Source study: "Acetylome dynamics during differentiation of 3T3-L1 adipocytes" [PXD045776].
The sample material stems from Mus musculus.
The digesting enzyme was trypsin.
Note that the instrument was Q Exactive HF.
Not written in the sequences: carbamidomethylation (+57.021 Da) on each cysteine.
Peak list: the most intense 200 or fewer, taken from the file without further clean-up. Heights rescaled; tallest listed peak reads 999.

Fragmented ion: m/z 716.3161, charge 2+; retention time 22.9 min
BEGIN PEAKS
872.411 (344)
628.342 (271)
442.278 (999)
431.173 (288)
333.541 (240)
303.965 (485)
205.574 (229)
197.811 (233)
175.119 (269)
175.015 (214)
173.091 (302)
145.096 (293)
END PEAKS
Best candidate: TAEEEDEADPK(+42.01)R [high, 99%]
Molecular formula: C57H90N16O27 | Error: +1.1 ppm | Matched intensity: 66% | Cleavages seen: 6 of 11 | From protein: Parathymosin (Ptms, Q9D0J8) | Protein positions: 81-92 | Organism: Mus musculus | Observed mass: 1430.618 Da | Order not fixed by the main ion series: T1-A2, D6-E7, A8-D9, P10-K11
Peaks accounted for:
175.12	y1+ +R
442.28	y3+ +PK(+42.01)
628.34	y5+ +AD
872.41	y7+ +DE
173.09	b2+ +TA
431.17	b4+ +EE
145.10	a2+